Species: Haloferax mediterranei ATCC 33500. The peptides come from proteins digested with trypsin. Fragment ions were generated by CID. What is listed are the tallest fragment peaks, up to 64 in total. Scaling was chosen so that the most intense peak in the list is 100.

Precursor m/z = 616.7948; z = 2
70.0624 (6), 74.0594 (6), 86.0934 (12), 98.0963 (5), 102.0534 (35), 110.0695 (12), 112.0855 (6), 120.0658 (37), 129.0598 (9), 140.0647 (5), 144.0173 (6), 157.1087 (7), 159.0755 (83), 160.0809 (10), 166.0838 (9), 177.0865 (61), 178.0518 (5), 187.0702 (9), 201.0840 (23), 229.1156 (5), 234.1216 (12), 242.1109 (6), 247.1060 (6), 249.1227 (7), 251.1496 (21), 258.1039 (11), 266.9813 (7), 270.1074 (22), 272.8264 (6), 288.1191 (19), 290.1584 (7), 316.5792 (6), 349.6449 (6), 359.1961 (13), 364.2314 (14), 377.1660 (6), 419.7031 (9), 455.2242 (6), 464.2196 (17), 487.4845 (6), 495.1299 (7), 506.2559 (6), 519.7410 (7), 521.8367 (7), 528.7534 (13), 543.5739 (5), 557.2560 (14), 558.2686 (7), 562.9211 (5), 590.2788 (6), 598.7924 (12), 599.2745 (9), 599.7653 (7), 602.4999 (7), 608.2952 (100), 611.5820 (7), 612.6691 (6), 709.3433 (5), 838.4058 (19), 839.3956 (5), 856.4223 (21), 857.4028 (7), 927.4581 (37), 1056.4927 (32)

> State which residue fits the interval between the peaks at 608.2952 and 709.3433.
The match is threonine (T): gap 101.0481, residue mass 101.0477.

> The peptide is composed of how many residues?
11 residues long.

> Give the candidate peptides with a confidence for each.
LHLDETFAEGT (0.99)

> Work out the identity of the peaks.
| m/z | ion |
|---|---|
| 608.2952 | b5 |
| 159.0755 | y2-H2O |
| 177.0865 | y2 |
| 120.0658 | y1 |
| 927.4581 | b8 |
| 102.0534 | y1-H2O |
| 1056.4927 | b9 |
| 251.1496 | b2 |
| 856.4223 | b7 |
| 288.1191 | y3-H2O |
| 838.4058 | b7-H2O |
| 364.2314 | b3 |
| 557.2560 | b10++ |
| 528.7534 | b9++ |
| 86.0934 | immonium L/I |
| 110.0695 | immonium H |
| 160.0809 | y2-H2O M+1 |
| 187.0702 | internal EG |
| 419.7031 | b7-H2O++ |
| 519.7410 | b9-H2O++ |
| 249.1227 | internal TF |
| 377.1660 | y4 |
| 455.2242 | b8-H2O++ |
| 74.0594 | immonium T |
| 709.3433 | b6 |
| 229.1156 | internal LD |

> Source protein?
Enoyl-CoA hydratase (maoC, I3R9Z0), residues 117 to 127 (not unique: other genes encoding it, 1).